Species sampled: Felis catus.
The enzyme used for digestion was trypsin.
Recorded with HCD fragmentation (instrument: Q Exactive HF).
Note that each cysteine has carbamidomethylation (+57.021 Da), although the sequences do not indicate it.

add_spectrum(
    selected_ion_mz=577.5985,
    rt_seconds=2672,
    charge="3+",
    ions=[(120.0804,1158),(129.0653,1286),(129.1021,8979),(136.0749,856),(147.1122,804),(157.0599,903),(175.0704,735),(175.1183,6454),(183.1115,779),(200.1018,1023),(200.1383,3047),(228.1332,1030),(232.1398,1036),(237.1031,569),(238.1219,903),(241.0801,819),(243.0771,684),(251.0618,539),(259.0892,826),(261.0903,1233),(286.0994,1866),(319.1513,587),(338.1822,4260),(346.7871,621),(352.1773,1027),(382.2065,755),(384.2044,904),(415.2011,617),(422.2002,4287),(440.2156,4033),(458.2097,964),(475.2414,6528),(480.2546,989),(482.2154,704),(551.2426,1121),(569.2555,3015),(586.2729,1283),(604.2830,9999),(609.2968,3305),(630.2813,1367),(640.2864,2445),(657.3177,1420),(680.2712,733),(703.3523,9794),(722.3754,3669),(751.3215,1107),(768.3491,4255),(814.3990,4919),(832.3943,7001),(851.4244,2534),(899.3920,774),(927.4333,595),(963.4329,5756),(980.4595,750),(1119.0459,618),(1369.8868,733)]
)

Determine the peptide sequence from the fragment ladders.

Given a precursor m/z of 577.5985 and a charge of 3+, the neutral mass equals 1729.774 Da.

Stepping through the y ions from the C-terminus, beginning from water plus a proton (19.018):
y1 175.1183: +156.1005 = R
y2 338.1822: +163.0639 = Y
y3 475.2414: +137.0592 = H
y4 604.2830: +129.0416 = E
y5 703.3523: +99.0693 = V
y6 832.3943: +129.0420 = E
y7 963.4329: +131.0386 = M
Gap from the last y ion to MH+: 767.35 = an open gap

In the b series, reading runs from the N-terminus and begins at a proton (1.007):
b(n) 440.2156: +439.2083 = an open gap
b(n) 569.2555: +129.0399 = E
b(n) 640.2864: +71.0309 = A
b(n) 768.3491: +128.0627 = Q
b(n) 899.3920: +131.0429 = M

So far the sequence reads <439.2083>EAQMEVEHYR, with masses in place of the unread parts.

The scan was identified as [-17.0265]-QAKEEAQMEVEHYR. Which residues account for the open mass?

- [-17.0265]-QAKE: calculated 439.207, observed 439.2083
Calculated mass 1729.773 Da; observed 1729.774 Da.

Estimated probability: 99%
Peaks accounted for: [(604.2830, "y4"), (703.3523, "y5"), (832.3943, "y6"), (475.2414, "y3"), (175.1183, "y1"), (963.4329, "y7"), (422.2002, "b4-H2O"), (338.1822, "y2"), (768.3491, "b7"), (440.2156, "b4"), (200.1383, "int AK"), (569.2555, "b5"), (640.2864, "b6"), (586.2729, "y4-H2O"), (261.0903, "int ME"), (551.2426, "b5-H2O"), (751.3215, "b7-NH3"), (352.1773, "y5++"), (200.1018, "int AQ"), (458.2097, "y3-NH3"), (238.1219, "y3++"), (136.0749, "immonium Y"), (899.3920, "b8"), (482.2154, "y7++"), (243.0771, "int ME-H2O")]